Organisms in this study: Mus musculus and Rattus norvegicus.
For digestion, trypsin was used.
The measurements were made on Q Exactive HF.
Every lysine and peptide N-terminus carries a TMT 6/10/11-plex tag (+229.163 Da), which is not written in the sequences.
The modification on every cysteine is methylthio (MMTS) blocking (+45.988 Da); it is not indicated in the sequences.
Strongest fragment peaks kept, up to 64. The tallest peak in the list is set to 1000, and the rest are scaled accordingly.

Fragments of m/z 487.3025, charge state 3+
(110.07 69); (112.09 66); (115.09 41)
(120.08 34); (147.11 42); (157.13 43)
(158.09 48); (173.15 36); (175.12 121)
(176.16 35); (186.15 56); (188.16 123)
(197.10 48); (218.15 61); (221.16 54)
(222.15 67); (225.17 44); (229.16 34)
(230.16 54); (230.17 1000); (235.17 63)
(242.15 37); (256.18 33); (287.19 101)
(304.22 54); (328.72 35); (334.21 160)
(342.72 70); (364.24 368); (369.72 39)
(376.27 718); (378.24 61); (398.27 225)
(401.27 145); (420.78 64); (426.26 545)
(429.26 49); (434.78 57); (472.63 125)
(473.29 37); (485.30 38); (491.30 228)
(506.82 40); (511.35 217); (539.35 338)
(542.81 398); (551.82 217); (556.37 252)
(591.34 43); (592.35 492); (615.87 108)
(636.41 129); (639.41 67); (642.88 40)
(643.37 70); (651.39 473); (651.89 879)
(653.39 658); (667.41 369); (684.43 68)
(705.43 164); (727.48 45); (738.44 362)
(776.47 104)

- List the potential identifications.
  1. GRLQAITDK - 99%

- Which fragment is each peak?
  112.09 (imm R-NH3) | 222.15 (b2++) | 230.17 (tag ion) | 242.15 (int(LQ)) | 287.19 (b1+) | 334.21 (b4-NH3++) | 342.72 (b4++) | 369.72 (b5-NH3++) | 376.27 (y1+) | 378.24 (b5++) | 426.26 (b2-NH3+) | 434.78 (b6++) | 485.30 (b7++) | 491.30 (y2+) | 539.35 (b3-NH3+) | 542.81 (b8++) | 556.37 (b3+) | 592.35 (y3+) | 667.41 (b4-NH3+) | 684.43 (b4+) | 705.43 (y4+) | 738.44 (b5-NH3+) | 776.47 (y5+)

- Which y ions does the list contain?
  y1, y2, y3, y4 and y5.